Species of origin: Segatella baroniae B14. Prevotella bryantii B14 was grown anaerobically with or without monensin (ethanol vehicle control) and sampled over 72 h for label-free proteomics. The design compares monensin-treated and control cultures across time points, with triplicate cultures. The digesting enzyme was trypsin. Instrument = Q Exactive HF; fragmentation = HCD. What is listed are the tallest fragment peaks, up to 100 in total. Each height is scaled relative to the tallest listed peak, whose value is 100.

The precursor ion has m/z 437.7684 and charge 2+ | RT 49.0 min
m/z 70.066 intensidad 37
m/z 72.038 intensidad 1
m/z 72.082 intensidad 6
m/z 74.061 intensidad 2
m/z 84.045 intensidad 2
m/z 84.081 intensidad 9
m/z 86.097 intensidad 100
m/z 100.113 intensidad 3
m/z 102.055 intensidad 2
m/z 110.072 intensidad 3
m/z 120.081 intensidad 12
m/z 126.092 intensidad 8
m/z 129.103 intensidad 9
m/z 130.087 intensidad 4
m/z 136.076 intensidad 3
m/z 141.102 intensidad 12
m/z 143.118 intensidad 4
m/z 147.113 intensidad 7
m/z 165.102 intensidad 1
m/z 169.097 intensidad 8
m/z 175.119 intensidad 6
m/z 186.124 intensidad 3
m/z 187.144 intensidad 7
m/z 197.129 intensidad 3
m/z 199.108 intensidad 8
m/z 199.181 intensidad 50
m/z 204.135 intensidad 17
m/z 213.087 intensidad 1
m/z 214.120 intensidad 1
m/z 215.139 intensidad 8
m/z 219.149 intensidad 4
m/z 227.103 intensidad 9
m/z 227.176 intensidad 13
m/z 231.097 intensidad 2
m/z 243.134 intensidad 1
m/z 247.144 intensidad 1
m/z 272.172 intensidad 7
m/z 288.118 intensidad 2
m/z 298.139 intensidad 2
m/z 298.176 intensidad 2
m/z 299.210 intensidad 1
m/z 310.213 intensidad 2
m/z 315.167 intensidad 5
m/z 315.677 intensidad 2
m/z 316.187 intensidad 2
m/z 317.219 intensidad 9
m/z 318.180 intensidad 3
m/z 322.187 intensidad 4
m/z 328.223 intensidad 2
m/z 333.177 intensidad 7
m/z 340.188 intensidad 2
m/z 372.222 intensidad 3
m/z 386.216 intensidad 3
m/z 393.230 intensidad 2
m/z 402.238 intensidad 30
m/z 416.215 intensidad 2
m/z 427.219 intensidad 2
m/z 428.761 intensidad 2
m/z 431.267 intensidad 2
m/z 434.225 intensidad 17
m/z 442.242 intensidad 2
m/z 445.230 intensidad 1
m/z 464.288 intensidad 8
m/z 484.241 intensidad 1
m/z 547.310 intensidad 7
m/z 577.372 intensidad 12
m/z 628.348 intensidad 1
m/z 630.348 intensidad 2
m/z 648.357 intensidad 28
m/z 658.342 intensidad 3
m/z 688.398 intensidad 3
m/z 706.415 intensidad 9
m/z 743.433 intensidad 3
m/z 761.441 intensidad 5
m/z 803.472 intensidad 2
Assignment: LITQ(+0.98)LTGK [0.70]; alternatively LITLQ(+0.98)TGK [0.15]
Neutral mass: 873.522 Da
Assigned peaks for the leading candidate: 86.097 (immonium L/I); 199.181 (a2); 648.357 (y6); 204.135 (y2); 227.176 (b2); 129.103 (y1-H2O); 84.081 (immonium K-NH3); 215.139 (int. IT); 187.144 (int. IT-CO); 147.113 (y1); 547.310 (y5); 761.441 (y7); 130.087 (y1-NH3); 372.222 (y7-H2O²⁺); 743.433 (y7-H2O); 197.129 (int. IT-H2O); 186.124 (y2-H2O); 630.348 (y6-H2O); 231.097 (int. TQ(+0.98)); 310.213 (b3-H2O); 74.061 (immonium T); 428.761 (p-H2O²⁺); 315.677 (y6-H2O²⁺); 328.223 (b3); 243.134 (int. Q(+0.98)L); 445.230 (int. TQ(+0.98)LT); 213.087 (int. TQ(+0.98)-H2O)